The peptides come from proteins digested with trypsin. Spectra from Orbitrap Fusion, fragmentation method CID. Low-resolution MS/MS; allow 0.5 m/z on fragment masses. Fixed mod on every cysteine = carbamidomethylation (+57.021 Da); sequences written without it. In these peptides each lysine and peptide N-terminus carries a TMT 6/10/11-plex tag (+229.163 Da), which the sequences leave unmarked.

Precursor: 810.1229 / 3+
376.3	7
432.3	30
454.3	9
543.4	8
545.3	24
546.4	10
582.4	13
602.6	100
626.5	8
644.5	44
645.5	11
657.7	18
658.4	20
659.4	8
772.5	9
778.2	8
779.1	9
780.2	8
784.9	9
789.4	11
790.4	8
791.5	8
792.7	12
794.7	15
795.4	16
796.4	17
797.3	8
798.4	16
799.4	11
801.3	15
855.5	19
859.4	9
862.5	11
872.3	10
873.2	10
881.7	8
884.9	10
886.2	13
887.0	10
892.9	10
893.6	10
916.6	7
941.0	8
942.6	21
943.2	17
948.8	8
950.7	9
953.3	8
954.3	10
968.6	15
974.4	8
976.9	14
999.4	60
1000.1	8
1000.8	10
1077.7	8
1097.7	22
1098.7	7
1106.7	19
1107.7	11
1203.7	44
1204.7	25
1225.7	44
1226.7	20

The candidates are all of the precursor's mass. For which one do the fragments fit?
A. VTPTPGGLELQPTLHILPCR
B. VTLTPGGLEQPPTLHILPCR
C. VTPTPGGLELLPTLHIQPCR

The answer is B, VTLTPGGLEQPPTLHILPCR. The counts of b and y ions that match are 9 for A, 20 for B and 4 for C.

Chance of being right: 99%
Annotated peaks: {"y3": 432.3, "b3": 543.4, "y4": 545.3, "y4 13C": 546.4, "y10^2": 602.6, "b4-H2O": 626.5, "b4": 644.5, "b4 13C": 645.5, "y5": 658.4, "y5 13C": 659.4, "y6": 795.4, "b7": 855.5, "b15^2": 886.2, "y16^2": 892.9, "b16^2": 942.6, "b8-H2O": 950.7, "b8": 968.6, "b17^2": 999.4, "y18^2": 1000.1, "b9": 1097.7, "b9 13C": 1098.7, "y9": 1106.7, "y9 13C": 1107.7, "y10": 1203.7, "y10 13C": 1204.7, "b10": 1225.7, "b10 13C": 1226.7}